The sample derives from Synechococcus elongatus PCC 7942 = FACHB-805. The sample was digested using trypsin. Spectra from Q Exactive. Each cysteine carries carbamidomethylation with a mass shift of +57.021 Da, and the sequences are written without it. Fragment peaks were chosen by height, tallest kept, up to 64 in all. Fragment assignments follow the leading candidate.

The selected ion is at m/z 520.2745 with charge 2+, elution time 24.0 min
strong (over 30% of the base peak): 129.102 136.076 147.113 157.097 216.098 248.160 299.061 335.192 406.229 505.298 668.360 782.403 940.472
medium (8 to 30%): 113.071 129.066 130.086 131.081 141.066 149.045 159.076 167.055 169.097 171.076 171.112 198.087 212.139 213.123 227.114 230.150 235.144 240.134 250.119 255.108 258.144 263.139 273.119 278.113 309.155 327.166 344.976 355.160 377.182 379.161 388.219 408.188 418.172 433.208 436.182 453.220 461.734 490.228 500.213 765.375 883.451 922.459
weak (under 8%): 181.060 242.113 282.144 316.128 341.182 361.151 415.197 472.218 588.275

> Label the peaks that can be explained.
147.11 [y1 +K], 248.16 [y2 +T], 335.19 [y3 +S], 406.23 [y4 +A], 505.30 [y5 +V], 668.36 [y6 +Y], 782.40 [y7 +N], 883.45 [y8 +T], 940.47 [y9 +G], 157.10 [b2 +VG], 258.14 [b3 +T], 130.09 [y1-NH3], 388.22 [y4-H2O], 765.38 [y7-NH3], 922.46 [y9-H2O], 461.73 [y9-H2O++], 240.13 [b3-H2O], 355.16 [b4-NH3], 129.10 [a2], 230.15 [a3], 131.08 [internal-GT-CO], 141.07 [internal-GT-H2O], 159.08 [internal-GT], 171.11 [internal-VA], 198.09 [internal-TN-H2O], 216.10 [internal-TN], 235.14 [internal-YV-CO], 250.12 [internal-NY-CO], 255.11 [internal-GTN-H2O], 263.14 [internal-YV], 273.12 [internal-GTN], 278.11 [internal-NY], 361.15 [internal-TNY-H2O], 377.18 [internal-NYV], 379.16 [internal-TNY], 436.18 [internal-GTNY], 136.08 [Y immonium]

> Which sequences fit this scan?
VGTNYVASTK (confidence 99%)

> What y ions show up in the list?
y1, y2, y3, y4, y5, y6, y7, y8 and y9.